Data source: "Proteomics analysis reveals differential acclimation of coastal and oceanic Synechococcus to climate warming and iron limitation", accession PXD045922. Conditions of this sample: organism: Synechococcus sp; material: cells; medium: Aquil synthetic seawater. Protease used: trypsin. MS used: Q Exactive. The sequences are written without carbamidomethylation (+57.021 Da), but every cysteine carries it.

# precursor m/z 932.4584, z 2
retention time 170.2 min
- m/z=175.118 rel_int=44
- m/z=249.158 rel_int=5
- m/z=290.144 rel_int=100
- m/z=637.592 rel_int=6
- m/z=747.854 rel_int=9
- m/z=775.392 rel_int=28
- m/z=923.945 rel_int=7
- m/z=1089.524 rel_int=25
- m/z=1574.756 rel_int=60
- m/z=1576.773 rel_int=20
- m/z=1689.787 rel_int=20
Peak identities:
- y1, 175.118
- a2, 249.158
- y2, 290.144
- y7, 775.392
- prec-NH3++, 923.945
- b10, 1089.524
- b15, 1574.756
- b16, 1689.787
Suggested sequence: YISYALLAGDASVLDDR with a sodium ion in place of a proton (+21.982 Da) (unlocalised)
Confidence: uncertain, 40%
Alternatives: something else (uncertain, 60%)
Neutral mass: 1862.902 Da